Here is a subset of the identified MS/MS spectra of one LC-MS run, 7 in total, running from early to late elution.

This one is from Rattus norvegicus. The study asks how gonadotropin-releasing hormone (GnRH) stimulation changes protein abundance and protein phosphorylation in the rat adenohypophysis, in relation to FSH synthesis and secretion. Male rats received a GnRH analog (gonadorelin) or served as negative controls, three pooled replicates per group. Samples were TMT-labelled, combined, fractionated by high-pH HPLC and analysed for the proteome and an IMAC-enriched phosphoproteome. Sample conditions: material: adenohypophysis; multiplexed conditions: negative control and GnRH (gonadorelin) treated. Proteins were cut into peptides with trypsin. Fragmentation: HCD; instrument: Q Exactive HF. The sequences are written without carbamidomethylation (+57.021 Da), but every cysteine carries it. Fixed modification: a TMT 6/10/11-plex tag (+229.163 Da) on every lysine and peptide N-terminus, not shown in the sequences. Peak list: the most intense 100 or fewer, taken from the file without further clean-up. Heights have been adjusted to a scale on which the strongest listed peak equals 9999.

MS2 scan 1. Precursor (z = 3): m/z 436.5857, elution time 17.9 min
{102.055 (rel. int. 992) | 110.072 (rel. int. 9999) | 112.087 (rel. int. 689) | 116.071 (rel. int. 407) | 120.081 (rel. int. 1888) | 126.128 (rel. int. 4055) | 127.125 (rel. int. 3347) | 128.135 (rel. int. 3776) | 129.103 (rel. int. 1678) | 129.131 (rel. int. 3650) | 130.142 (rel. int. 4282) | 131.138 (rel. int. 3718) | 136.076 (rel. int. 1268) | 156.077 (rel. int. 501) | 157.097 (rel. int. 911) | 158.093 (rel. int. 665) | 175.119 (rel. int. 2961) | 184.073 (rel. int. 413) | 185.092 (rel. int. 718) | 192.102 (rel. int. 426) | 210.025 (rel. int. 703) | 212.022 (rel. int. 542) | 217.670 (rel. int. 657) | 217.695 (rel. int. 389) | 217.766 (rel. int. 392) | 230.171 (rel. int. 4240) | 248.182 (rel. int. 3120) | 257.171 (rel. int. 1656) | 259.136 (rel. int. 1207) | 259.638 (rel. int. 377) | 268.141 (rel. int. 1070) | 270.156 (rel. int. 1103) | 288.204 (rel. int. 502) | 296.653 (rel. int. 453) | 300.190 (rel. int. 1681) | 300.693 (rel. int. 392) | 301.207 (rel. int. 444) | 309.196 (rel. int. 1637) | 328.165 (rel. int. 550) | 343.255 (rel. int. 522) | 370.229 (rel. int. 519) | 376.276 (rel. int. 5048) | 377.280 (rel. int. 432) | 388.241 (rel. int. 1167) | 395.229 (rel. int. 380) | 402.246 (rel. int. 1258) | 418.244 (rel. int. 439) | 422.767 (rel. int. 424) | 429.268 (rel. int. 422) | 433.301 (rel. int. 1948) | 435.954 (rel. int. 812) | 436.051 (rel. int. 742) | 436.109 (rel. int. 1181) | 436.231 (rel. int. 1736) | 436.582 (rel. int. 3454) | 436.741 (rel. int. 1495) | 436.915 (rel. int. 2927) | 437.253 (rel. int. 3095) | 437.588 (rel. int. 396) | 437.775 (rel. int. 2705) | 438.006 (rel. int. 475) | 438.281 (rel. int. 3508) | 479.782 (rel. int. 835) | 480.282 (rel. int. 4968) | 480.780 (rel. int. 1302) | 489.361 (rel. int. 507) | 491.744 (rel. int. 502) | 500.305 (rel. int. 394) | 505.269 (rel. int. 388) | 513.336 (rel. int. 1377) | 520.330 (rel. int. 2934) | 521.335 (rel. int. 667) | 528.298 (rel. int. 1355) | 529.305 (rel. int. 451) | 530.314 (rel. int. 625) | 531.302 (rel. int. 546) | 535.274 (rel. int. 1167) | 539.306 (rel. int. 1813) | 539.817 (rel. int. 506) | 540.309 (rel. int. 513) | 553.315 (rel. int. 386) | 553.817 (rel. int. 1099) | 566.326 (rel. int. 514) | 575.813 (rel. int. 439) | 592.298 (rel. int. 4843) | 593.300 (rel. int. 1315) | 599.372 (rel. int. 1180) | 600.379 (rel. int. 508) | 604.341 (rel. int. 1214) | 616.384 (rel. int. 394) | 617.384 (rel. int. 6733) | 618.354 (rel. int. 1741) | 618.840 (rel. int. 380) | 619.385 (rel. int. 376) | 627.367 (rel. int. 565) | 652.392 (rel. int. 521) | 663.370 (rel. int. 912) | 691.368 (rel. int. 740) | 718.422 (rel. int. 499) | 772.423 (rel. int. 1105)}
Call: ASM(ox)GVPSGK (99%)
Peak labels: 126.128 = reporter ion; 127.125 = reporter ion; 128.135 = reporter ion; 129.131 = reporter ion; 130.142 = reporter ion; 131.138 = reporter ion; 230.171 = cleaved tag; 300.190 = y4-H2O²⁺; 300.693 = y4-H2O²⁺+i; 301.207 = b1; 309.196 = y4²⁺; 370.229 = b2-H2O; 376.276 = y1; 377.280 = y1+i; 388.241 = b2; 433.301 = y2; 520.330 = y3; 521.335 = y3+i; 528.298 = b4-CH4SO; 529.305 = b4-CH4SO+i; 535.274 = b3; 592.298 = b4; 593.300 = b4+i; 599.372 = y4-H2O; 600.379 = y4-H2O+i; 617.384 = y4; 627.367 = b5-CH4SO; 663.370 = a5; 691.368 = b5

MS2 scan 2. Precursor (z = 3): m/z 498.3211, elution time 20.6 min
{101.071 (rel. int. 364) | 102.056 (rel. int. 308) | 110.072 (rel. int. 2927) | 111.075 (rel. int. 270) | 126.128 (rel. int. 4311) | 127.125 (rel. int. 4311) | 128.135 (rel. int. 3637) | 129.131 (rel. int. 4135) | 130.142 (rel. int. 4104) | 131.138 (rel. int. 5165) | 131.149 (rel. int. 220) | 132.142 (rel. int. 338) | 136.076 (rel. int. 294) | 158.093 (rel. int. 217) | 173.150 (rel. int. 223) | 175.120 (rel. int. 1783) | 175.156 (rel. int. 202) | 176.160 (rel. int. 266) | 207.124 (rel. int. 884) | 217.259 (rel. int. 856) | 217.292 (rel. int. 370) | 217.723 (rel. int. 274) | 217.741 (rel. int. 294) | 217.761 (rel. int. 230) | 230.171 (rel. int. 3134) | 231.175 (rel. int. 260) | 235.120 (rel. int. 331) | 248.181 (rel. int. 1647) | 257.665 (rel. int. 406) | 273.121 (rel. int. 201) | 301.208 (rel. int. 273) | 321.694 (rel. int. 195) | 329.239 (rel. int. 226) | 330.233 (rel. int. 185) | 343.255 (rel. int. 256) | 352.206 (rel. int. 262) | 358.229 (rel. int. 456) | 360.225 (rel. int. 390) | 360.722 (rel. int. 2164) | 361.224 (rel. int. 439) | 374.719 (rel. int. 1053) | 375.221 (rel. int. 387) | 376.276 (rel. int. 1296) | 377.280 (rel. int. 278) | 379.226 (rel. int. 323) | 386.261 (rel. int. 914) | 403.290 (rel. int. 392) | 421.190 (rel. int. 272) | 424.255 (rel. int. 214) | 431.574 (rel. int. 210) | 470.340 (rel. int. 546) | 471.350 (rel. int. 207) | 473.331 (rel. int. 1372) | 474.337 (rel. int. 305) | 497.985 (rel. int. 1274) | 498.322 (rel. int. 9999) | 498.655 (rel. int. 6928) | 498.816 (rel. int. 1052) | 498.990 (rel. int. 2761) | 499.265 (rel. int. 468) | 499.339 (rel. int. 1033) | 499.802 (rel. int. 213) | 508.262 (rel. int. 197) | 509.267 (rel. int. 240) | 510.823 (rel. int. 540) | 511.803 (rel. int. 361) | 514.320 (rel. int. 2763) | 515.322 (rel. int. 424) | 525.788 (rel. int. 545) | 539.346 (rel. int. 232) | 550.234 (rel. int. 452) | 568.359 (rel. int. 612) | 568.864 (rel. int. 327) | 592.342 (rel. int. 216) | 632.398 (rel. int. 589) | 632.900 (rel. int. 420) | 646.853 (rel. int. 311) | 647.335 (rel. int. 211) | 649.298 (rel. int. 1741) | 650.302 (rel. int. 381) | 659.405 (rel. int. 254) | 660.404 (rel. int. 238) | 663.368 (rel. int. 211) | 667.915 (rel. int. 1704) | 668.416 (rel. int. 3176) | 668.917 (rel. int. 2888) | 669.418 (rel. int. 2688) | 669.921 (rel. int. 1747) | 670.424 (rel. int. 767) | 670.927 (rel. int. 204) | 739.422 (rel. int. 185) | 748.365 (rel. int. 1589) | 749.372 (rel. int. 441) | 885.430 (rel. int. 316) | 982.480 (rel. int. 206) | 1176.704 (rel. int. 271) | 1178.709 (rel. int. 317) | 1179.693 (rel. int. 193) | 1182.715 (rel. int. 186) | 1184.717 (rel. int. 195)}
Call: QSFAKPK (90%)
Peak labels: 101.071 = immonium Q; 126.128 = reporter ion; 127.125 = reporter ion; 128.135 = reporter ion; 129.131 = reporter ion; 130.142 = reporter ion; 131.138 = reporter ion; 131.149 = reporter ion; 132.142 = reporter ion+i; 230.171 = cleaved tag; 231.175 = cleaved tag+i; 330.233 = a1; 358.229 = b1; 376.276 = y1; 377.280 = y1+i; 473.331 = y2; 474.337 = y2+i; 498.322 = precursor³⁺; 498.655 = precursor³⁺+i; 498.990 = precursor³⁺+2i; 510.823 = b5²⁺; 568.359 = y6²⁺; 568.864 = y6²⁺+i; 663.368 = b4
Probably co-isolated: GVQPHVVEMDR (3+), giving 175.120 = y1; 386.261 = b2; 421.190 = y3; 514.320 = b3; 550.234 = y4; 649.298 = y5; 748.365 = y6; 885.430 = y7; 982.480 = y8

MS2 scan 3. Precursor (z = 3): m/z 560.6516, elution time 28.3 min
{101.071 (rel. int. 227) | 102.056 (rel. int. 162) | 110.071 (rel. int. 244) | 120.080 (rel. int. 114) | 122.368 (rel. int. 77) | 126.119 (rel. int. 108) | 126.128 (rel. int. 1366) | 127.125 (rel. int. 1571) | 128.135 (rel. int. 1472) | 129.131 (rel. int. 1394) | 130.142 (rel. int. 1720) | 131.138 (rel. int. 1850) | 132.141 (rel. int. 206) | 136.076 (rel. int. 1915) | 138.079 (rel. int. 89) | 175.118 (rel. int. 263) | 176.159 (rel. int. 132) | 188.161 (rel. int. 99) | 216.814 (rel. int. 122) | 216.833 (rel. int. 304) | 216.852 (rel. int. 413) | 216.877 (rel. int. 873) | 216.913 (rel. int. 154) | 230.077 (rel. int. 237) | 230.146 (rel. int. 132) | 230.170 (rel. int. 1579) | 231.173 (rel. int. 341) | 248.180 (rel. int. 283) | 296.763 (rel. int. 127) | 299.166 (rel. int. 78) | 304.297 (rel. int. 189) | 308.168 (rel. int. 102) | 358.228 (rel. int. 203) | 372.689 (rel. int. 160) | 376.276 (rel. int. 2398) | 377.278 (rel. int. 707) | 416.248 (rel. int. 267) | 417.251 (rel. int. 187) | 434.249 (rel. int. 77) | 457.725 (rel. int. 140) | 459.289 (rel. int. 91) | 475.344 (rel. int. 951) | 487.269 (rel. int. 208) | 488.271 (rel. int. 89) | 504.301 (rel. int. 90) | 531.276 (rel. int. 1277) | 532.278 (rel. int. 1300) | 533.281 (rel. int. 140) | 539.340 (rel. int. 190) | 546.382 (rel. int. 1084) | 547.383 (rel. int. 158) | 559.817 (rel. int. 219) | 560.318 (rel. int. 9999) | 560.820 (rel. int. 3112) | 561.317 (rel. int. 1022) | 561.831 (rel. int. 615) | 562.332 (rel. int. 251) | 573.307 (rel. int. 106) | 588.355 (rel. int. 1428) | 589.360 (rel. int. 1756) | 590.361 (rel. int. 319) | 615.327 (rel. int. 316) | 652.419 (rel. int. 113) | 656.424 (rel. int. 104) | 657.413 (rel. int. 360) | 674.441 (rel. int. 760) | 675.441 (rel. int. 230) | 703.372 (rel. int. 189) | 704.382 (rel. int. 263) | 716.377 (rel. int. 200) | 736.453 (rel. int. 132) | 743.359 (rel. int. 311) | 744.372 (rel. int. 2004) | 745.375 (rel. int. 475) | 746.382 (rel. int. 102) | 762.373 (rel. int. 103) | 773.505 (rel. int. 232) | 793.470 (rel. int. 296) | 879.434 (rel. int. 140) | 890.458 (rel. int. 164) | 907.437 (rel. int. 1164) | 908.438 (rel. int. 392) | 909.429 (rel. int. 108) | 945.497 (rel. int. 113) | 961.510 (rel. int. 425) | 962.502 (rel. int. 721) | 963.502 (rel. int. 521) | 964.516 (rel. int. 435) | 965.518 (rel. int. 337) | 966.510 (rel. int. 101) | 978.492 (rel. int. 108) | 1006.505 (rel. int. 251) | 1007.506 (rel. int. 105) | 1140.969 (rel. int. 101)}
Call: QEQEYVQAVK (99%)
Peak labels: 101.071 = immonium Q; 102.056 = immonium E; 126.119 = reporter ion; 126.128 = reporter ion; 127.125 = reporter ion; 128.135 = reporter ion; 129.131 = reporter ion; 130.142 = reporter ion; 131.138 = reporter ion; 132.141 = reporter ion+i; 136.076 = immonium Y; 230.170 = cleaved tag; 231.173 = cleaved tag+i; 358.228 = b1; 376.276 = y1; 377.278 = y1+i; 475.344 = y2; 487.269 = b2; 488.271 = b2+i; 546.382 = y3; 547.383 = y3+i; 615.327 = b3; 657.413 = y4-NH3; 674.441 = y4; 675.441 = y4+i; 716.377 = a4; 744.372 = b4; 745.375 = b4+i; 746.382 = b4+2i; 773.505 = y5; 907.437 = b5; 908.438 = b5+i; 1006.505 = b6; 1007.506 = b6+i

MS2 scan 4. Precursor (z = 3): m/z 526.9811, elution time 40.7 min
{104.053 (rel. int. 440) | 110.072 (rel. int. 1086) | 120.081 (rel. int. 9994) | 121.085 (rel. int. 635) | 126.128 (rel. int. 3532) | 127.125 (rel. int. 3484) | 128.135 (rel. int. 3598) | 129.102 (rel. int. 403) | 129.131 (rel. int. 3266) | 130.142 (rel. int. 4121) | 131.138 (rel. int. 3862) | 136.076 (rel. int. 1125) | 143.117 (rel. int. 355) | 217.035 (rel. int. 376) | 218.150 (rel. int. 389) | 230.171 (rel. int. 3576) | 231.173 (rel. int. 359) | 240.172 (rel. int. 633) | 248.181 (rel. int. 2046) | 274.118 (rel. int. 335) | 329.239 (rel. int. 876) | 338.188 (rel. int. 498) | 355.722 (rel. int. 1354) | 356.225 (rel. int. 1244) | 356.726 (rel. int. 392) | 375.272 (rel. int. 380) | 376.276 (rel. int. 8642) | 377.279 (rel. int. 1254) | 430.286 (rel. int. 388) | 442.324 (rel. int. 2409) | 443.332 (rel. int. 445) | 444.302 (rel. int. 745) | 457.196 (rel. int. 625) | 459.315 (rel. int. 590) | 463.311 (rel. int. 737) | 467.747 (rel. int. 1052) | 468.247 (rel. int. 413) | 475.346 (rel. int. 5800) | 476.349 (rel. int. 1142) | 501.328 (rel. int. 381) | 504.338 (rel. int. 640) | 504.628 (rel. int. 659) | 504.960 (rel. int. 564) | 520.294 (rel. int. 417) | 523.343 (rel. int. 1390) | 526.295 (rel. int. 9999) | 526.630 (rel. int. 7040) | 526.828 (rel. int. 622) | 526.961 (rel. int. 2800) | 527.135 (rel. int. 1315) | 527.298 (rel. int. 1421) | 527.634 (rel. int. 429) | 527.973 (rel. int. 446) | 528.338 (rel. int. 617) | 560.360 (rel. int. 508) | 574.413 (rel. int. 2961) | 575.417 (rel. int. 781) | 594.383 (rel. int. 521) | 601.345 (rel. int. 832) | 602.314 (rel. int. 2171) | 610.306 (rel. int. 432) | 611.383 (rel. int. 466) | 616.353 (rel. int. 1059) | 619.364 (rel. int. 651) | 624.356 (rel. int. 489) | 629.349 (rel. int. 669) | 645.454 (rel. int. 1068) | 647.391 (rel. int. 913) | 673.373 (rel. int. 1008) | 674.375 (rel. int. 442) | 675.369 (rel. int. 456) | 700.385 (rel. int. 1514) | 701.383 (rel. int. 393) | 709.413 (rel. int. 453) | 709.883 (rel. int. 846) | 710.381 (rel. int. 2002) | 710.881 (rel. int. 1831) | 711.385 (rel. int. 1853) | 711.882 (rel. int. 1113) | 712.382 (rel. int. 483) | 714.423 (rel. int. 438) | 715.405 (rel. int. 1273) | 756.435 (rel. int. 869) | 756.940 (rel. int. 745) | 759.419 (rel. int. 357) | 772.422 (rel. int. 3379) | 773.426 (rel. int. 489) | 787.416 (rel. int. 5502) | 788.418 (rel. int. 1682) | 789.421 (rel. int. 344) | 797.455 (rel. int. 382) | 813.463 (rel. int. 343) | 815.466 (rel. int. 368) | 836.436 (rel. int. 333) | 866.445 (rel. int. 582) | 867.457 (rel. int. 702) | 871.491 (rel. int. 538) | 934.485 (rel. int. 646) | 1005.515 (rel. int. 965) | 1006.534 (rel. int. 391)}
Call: TIGDGNFAVVK (99%)
Peak labels: 120.081 = immonium F; 121.085 = immonium F+i; 126.128 = reporter ion; 127.125 = reporter ion; 128.135 = reporter ion; 129.131 = reporter ion; 130.142 = reporter ion; 131.138 = reporter ion; 230.171 = cleaved tag; 231.173 = cleaved tag+i; 376.276 = y1; 377.279 = y1+i; 444.302 = b2; 475.346 = y2; 476.349 = y2+i; 501.328 = b3; 574.413 = y3; 575.417 = y3+i; 616.353 = b4; 645.454 = y4; 673.373 = b5; 674.375 = b5+i; 759.419 = a6; 787.416 = b6; 788.418 = b6+i; 789.421 = b6+2i; 934.485 = b7; 1005.515 = b8

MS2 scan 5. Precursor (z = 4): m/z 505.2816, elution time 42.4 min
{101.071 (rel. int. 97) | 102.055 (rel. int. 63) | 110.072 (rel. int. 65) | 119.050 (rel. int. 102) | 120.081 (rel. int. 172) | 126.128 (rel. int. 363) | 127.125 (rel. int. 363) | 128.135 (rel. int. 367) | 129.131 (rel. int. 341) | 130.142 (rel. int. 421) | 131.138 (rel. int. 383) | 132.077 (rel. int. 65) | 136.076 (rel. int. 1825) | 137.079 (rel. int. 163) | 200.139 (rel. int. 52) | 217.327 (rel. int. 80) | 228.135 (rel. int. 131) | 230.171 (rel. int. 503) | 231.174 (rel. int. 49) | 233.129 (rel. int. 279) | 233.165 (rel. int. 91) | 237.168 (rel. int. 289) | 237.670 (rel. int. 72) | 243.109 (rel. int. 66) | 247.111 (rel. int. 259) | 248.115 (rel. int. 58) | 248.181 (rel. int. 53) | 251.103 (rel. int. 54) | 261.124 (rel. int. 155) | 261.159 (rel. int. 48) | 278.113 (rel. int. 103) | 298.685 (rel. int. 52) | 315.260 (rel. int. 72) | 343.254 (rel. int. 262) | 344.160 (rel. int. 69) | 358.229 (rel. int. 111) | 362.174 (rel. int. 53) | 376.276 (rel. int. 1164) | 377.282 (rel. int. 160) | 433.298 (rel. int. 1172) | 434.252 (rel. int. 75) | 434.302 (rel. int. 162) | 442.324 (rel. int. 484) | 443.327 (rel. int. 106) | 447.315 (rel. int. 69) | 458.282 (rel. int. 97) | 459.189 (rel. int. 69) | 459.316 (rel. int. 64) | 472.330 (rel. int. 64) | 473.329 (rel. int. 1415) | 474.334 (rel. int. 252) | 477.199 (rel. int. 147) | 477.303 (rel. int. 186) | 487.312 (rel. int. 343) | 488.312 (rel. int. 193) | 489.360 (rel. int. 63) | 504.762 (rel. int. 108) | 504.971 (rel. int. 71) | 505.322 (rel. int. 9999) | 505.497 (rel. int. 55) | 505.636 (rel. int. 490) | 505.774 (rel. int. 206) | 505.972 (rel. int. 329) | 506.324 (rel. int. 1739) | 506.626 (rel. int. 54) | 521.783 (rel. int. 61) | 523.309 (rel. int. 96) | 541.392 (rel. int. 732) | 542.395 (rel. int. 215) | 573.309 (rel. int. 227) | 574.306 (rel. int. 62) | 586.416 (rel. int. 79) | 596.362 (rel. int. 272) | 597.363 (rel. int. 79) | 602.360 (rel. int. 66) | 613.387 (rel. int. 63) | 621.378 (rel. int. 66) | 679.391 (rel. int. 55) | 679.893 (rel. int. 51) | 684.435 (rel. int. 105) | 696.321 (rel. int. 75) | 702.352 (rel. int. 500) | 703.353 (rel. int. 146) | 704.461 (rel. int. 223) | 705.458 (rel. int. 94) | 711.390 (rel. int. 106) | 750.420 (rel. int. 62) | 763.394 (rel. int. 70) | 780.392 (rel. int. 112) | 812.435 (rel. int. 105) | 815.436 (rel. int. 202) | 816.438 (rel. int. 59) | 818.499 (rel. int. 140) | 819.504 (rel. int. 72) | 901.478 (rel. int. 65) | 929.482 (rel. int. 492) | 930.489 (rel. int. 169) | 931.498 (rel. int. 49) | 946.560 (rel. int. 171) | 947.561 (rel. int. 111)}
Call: IVVYNQPYTDYGK (99%)
Peak labels: 101.071 = immonium Q; 126.128 = reporter ion; 127.125 = reporter ion; 128.135 = reporter ion; 129.131 = reporter ion; 130.142 = reporter ion; 131.138 = reporter ion; 136.076 = immonium Y; 137.079 = immonium Y+i; 230.171 = cleaved tag; 231.174 = cleaved tag+i; 233.129 = int PY-CO; 243.109 = int NQ; 261.124 = int PY; 278.113 = int YN; 298.685 = y3²⁺; 315.260 = a1; 343.254 = b1; 344.160 = int PYT-H2O; 362.174 = int PYT; 376.276 = y1; 377.282 = y1+i; 433.298 = y2; 434.302 = y2+i; 442.324 = b2; 443.327 = b2+i; 477.199 = int PYTD; 541.392 = b3; 542.395 = b3+i; 596.362 = y3; 597.363 = y3+i; 704.461 = b4; 705.458 = b4+i; 711.390 = y4; 780.392 = y11-NH3²⁺; 812.435 = y5; 818.499 = b5; 819.504 = b5+i; 946.560 = b6; 947.561 = b6+i

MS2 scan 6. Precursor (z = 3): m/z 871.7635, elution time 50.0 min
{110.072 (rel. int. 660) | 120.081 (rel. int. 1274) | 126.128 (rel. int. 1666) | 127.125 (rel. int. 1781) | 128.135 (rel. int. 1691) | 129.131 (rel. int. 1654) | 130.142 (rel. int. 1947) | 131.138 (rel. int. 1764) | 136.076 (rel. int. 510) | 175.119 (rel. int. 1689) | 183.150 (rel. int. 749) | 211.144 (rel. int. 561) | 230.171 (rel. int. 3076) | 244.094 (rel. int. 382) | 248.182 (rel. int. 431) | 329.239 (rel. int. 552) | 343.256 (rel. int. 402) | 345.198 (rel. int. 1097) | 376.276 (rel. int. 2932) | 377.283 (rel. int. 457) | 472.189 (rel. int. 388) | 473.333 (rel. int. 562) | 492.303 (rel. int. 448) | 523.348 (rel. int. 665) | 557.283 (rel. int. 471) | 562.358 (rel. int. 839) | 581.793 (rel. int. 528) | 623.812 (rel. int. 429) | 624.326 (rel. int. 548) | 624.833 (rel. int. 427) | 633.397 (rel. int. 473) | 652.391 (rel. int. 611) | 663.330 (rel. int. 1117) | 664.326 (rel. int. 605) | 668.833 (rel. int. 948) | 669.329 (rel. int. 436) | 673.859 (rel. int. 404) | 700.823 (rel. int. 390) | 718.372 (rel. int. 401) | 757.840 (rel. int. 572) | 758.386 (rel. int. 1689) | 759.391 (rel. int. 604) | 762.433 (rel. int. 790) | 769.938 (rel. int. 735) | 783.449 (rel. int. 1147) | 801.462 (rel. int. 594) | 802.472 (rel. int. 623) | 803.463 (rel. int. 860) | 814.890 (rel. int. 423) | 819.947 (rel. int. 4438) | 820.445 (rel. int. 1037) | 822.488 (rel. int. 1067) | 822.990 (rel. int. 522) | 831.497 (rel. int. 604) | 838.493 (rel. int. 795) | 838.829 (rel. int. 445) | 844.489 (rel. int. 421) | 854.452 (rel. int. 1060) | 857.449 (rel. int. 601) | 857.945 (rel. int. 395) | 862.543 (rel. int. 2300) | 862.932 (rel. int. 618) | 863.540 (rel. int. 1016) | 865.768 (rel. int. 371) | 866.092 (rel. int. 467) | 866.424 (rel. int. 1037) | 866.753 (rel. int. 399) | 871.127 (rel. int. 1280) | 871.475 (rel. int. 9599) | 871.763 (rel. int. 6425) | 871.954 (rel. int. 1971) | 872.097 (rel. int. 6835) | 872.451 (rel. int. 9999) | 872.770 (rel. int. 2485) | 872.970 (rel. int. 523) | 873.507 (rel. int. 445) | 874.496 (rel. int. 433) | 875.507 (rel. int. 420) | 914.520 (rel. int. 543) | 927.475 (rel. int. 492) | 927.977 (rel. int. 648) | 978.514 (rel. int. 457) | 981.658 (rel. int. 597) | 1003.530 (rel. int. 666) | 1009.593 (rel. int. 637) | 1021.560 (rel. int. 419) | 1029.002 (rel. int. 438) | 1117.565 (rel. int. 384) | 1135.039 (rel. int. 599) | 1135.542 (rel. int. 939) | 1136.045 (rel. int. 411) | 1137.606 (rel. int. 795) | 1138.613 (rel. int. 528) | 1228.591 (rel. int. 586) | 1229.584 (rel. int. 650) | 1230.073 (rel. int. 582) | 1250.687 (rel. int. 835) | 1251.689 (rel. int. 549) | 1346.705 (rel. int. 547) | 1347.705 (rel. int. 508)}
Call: DPDCFKDVVNMLMYHDR (90%)
Peak labels: 110.072 = immonium H; 120.081 = immonium F; 126.128 = reporter ion; 127.125 = reporter ion; 128.135 = reporter ion; 129.131 = reporter ion; 130.142 = reporter ion; 131.138 = reporter ion; 136.076 = immonium Y; 175.119 = y1; 230.171 = cleaved tag; 345.198 = b1; 557.283 = b3; 668.833 = b7²⁺; 669.329 = b7²⁺+i; 718.372 = b8²⁺; 865.768 = precursor-H2O³⁺; 866.092 = precursor-NH3³⁺; 866.424 = precursor-NH3³⁺+i; 866.753 = precursor-NH3³⁺+2i; 871.763 = precursor³⁺; 872.097 = precursor³⁺+i; 1029.002 = y14²⁺; 1135.039 = y16²⁺; 1135.542 = y16²⁺+i; 1136.045 = y16²⁺+2i

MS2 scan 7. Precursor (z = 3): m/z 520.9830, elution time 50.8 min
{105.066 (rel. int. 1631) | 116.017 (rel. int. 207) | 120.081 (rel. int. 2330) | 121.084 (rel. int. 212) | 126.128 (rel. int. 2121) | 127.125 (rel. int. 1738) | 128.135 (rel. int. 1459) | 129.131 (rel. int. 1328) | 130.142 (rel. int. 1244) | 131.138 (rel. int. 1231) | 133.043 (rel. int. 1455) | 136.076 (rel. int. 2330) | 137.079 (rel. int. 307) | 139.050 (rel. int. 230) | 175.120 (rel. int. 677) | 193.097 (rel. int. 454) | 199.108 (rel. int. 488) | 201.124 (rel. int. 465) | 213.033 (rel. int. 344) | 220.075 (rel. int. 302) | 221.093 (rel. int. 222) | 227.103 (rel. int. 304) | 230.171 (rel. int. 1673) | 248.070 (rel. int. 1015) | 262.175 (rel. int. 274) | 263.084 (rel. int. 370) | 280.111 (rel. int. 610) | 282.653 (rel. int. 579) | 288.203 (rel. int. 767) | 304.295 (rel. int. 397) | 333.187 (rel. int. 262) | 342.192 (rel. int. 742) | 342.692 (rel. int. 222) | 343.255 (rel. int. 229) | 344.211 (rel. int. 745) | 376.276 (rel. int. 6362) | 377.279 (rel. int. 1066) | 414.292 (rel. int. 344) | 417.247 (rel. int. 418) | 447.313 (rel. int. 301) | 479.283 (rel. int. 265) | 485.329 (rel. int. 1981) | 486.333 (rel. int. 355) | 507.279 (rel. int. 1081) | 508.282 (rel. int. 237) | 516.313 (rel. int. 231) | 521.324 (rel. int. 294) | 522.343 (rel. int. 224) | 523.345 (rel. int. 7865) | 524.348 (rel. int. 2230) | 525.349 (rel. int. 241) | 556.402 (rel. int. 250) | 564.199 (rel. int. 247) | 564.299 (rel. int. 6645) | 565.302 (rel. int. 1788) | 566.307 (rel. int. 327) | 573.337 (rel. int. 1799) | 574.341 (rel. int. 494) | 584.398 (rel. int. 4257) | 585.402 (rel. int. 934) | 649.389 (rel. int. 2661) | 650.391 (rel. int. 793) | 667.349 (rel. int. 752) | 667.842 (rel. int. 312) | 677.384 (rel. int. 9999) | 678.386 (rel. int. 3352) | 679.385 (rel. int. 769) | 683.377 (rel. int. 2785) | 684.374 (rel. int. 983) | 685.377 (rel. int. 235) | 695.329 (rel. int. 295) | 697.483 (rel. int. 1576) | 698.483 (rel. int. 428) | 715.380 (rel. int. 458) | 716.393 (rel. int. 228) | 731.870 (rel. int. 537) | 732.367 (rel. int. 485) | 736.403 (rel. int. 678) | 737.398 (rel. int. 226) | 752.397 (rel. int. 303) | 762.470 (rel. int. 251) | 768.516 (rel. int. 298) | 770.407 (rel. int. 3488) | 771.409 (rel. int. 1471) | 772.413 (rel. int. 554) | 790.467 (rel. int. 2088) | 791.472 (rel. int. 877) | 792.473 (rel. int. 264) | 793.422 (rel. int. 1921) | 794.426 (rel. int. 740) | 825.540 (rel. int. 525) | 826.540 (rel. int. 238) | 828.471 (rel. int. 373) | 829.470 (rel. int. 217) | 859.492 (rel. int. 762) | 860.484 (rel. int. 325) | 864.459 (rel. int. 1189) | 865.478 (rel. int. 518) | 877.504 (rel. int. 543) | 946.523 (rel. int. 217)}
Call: LAAVLAGYGVELR (99%)
Peak labels: 126.128 = reporter ion; 127.125 = reporter ion; 128.135 = reporter ion; 129.131 = reporter ion; 130.142 = reporter ion; 131.138 = reporter ion; 136.076 = immonium Y; 137.079 = immonium Y+i; 175.120 = y1; 230.171 = cleaved tag; 288.203 = y2; 343.255 = b1; 414.292 = b2; 417.247 = y3; 485.329 = b3; 486.333 = b3+i; 516.313 = y4; 556.402 = a4; 573.337 = y5; 574.341 = y5+i; 584.398 = b4; 585.402 = b4+i; 697.483 = b5; 698.483 = b5+i; 736.403 = y6; 768.516 = b6; 793.422 = y7; 794.426 = y7+i; 825.540 = b7; 826.540 = b7+i; 864.459 = y8
Probably co-isolated: NYGLLSCFK (3+), giving 376.276 = y1; 507.279 = b2; 523.345 = y2; 564.299 = b3; 677.384 = b4; 683.377 = y3; 770.407 = y4; 790.467 = b5; 877.504 = b6